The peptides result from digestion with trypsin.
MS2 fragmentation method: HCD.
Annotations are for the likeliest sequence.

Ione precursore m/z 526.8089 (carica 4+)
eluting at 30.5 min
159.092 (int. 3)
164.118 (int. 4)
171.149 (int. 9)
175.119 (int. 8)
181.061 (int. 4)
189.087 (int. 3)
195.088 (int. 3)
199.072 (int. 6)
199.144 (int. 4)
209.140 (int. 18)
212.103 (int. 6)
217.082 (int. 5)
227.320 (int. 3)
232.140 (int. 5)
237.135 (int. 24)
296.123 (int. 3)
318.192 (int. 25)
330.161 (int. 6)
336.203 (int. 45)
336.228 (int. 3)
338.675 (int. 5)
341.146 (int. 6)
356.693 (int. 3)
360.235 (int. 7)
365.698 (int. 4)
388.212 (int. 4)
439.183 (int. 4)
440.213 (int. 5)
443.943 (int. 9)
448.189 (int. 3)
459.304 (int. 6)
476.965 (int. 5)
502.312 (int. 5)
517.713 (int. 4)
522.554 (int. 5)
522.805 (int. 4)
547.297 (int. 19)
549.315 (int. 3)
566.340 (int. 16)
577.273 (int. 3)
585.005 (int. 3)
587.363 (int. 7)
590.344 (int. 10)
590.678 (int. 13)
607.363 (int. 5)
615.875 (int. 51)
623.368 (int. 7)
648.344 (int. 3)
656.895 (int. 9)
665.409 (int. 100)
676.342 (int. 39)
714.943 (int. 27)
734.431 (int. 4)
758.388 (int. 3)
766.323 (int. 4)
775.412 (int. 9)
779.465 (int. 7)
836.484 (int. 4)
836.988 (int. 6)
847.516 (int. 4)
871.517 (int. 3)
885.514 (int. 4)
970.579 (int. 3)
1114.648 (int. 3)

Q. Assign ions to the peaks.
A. int. VV-28 at 171.149, y1 at 175.119, int. VV at 199.144, a2 at 209.140, int. PN at 212.103, y2 at 232.140, b2 at 237.135, b3-18 at 318.192, b6-17^2 at 330.161, b3 at 336.203, b6^2 at 338.675, int. PNE at 341.146, y3 at 360.235, b7^2 at 388.212, int. VPNE at 440.213, y11^3 at 443.943, y4 at 459.304, y12^3 at 476.965, y8^2 at 502.312, precursor-17^4 at 522.554, precursor-17^4 13C at 522.805, b5 at 547.297, b14^3 at 549.315, y9^2 at 566.340, y5 at 587.363, y15^3 at 590.344, y15^3 13C at 590.678, y10-17^2 at 607.363, y10^2 at 615.875, y16^3 at 623.368, a6 at 648.344, y11-17^2 at 656.895, y11^2 at 665.409, b6 at 676.342, y12^2 at 714.943, y6 at 734.431, b7-17 at 758.388, b7 at 775.412, y13^2 at 779.465, y14^2 at 836.484, y14^2 13C at 836.988, y7 at 847.516, y9-17 at 1114.648

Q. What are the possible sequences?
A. HVVPNEVVVQRLFQVKGR
How sure: 0.99
Other contenders: -

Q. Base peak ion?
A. The peak at m/z 665.409 is y11^2: the last 11 residues (VVQRLFQVKGR), charge 2+.